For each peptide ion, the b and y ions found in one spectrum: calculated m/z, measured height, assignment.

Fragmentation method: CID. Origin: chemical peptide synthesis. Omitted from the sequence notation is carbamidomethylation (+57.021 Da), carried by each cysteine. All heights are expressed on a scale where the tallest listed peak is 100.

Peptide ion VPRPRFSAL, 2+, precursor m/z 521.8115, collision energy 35
m/z 197.128 intensidad 3 "b2"
m/z 203.139 intensidad 8 "y2"
m/z 290.171 intensidad 2 "y3"
m/z 303.695 intensidad 30 "b5 2+"
m/z 345.700 intensidad 2 "y6 2+"
m/z 353.230 intensidad 21 "b3"
m/z 377.230 intensidad 9 "b6 2+"
m/z 420.746 intensidad 19 "b7 2+"
m/z 423.751 intensidad 32 "y7 2+"
m/z 437.239 intensidad 3 "y4"
m/z 450.282 intensidad 11 "b4"
m/z 456.264 intensidad 42 "b8 2+"
m/z 472.277 intensidad 47 "y8 2+"
m/z 593.341 intensidad 2 "y5"
m/z 606.383 intensidad 6 "b5"
m/z 690.393 intensidad 100 "y6"
m/z 840.484 intensidad 1 "b7"
m/z 846.494 intensidad 2 "y7"
m/z 911.521 intensidad 2 "b8"
m/z 943.547 intensidad 1 "y8"

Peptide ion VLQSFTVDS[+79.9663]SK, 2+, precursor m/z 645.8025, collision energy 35
m/z 213.160 intensidad 22 "b2"
m/z 341.218 intensidad 33 "b3"
m/z 401.143 intensidad 8 "y3"
m/z 428.250 intensidad 14 "b4"
m/z 475.697 intensidad 2 "y8 2+"
m/z 516.170 intensidad 42 "y4"
m/z 539.726 intensidad 100 "y9 2+"
m/z 575.319 intensidad 28 "b5"
m/z 596.268 intensidad 68 "y10 2+"
m/z 615.239 intensidad 27 "y5"
m/z 676.366 intensidad 9 "b6"
m/z 716.286 intensidad 77 "y6"
m/z 775.435 intensidad 8 "b7"
m/z 863.355 intensidad 32 "y7"
m/z 890.462 intensidad 14 "b8"
m/z 950.387 intensidad 91 "y8"
m/z 1078.445 intensidad 21 "y9"
m/z 1191.529 intensidad 2 "y10"

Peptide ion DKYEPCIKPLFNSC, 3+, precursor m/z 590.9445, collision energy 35
m/z 179.048 intensidad 8 "y1"
m/z 244.129 intensidad 3 "b2"
m/z 266.081 intensidad 11 "y2"
m/z 380.123 intensidad 4 "y3"
m/z 397.163 intensidad 4 "b6 2+"
m/z 407.193 intensidad 2 "b3"
m/z 453.705 intensidad 8 "b7 2+"
m/z 517.752 intensidad 14 "b8 2+"
m/z 527.192 intensidad 6 "y4"
m/z 536.235 intensidad 17 "b4"
m/z 569.773 intensidad 10 "y9 2+"
m/z 618.299 intensidad 3 "y10 2+"
m/z 622.821 intensidad 13 "b10 2+"
m/z 633.288 intensidad 2 "b5"
m/z 696.355 intensidad 30 "b11 2+"
m/z 737.329 intensidad 9 "y6"
m/z 753.376 intensidad 77 "b12 2+"
m/z 764.352 intensidad 2 "y12 2+"
m/z 793.319 intensidad 5 "b6"
m/z 796.893 intensidad 100 "b13 2+"
m/z 865.424 intensidad 2 "y7"
m/z 906.403 intensidad 21 "b7"